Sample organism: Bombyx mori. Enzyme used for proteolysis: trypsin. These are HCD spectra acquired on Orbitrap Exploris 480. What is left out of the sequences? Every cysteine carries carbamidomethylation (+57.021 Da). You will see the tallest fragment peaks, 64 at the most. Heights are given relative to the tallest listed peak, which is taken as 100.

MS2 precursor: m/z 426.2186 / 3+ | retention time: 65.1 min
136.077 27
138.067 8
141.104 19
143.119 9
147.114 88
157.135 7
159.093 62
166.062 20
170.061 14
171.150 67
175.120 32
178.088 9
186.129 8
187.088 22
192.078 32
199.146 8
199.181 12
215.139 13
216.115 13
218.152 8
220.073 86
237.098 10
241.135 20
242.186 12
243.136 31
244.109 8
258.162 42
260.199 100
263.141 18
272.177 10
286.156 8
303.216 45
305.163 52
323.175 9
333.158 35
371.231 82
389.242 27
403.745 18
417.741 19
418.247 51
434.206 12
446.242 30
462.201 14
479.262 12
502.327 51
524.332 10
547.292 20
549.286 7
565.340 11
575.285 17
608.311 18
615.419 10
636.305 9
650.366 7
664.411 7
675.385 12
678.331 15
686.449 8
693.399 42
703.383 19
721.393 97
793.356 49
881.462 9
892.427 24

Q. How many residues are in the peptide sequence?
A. The peptide is 10 residues long.

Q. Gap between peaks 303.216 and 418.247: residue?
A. gap=115.031; residue=aspartate (D); residue mass=115.027

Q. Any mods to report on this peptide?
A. No, none to report.

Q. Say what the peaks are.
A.
175.120: y1+ +R
303.216: y2+ +K
418.247: y3+ +D
549.286: y4+ +M
678.331: y5+ +E
793.356: y6+ +D
892.427: y7+ +V
199.146: b2+ +VV
171.150: a2+
159.093: imm W

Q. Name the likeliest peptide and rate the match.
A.
1. VVWVDEMDKR: confident, 99%

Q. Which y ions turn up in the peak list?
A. y1, y2, y3, y4, y5, y6 and y7.